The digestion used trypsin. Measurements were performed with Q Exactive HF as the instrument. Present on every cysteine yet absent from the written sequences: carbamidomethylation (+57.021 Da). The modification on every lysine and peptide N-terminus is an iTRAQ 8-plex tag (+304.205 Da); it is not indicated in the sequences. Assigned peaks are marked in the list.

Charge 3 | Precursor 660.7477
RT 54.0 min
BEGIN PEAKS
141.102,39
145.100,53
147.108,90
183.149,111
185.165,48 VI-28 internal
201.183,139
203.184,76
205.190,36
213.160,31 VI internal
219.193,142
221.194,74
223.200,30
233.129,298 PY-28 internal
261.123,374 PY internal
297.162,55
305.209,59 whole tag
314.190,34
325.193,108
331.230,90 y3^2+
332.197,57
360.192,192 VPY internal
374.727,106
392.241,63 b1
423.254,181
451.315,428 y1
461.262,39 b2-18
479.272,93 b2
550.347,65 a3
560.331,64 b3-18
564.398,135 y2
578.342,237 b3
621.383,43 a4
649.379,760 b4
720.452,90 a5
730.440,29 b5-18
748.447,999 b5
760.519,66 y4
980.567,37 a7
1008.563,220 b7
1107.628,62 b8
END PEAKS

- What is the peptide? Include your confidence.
  SSVAVPYVIVPLK, 99%

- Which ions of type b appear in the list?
  b1, b2, b3, b4, b5, b7 and b8.